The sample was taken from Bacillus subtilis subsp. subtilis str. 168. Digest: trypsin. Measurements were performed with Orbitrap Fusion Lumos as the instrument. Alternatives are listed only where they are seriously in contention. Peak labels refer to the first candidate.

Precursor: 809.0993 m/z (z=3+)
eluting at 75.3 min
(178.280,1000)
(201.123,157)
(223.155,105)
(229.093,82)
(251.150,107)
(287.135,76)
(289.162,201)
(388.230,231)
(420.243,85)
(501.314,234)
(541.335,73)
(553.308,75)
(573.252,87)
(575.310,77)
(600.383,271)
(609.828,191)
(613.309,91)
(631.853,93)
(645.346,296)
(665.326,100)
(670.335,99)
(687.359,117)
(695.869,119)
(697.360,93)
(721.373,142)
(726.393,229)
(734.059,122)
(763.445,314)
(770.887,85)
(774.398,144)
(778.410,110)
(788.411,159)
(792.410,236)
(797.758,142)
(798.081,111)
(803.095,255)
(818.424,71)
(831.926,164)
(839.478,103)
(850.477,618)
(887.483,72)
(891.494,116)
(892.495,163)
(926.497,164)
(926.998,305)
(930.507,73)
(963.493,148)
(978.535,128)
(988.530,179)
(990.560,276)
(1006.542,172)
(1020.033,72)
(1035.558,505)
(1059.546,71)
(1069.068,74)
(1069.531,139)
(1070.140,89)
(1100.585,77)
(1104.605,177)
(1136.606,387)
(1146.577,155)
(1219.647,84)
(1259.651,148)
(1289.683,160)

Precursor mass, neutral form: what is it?
2424.276 Da; that is (m/z − 1.00728) times 3.

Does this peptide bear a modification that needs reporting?
The answer is no.

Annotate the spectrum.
{"289.16": "y2+ +NR", "388.23": "y3+ +V", "501.31": "y4+ +L", "600.38": "y5+ +V", "763.45": "y6+ +Y", "850.48": "y7+ +S", "978.54": "y8+ +Q", "1035.56": "y9+ +G", "1136.61": "y10+ +T", "665.33": "b6+", "778.41": "b7+ +L", "891.49": "b8+ +L", "990.56": "b9+ +V", "1104.61": "b10+ +N", "609.83": "b11++ +N", "1289.68": "b12+ +A", "645.35": "b12++", "695.87": "b13++ +T", "788.41": "b15++ +GQ", "831.93": "b16++ +S", "1069.07": "b20++", "687.36": "b13-NH3++", "201.12": "a2+", "803.10": "parent-H2O+++", "223.16": "internal HL-CO", "229.09": "internal NN", "251.15": "internal HL", "287.14": "internal NAT"}

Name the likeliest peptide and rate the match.
DLGLEHLLVNNATGQSYVLVNR - almost certain

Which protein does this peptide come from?
Coproporphyrinogen III oxidase (cgoX, P32397), residues 80 to 101.

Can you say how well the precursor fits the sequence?
Since the calculated m/z is 809.0993, the error works out to 0.0 ppm.

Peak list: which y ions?
y2, y3, y4, y5, y6, y7, y8, y9 and y10.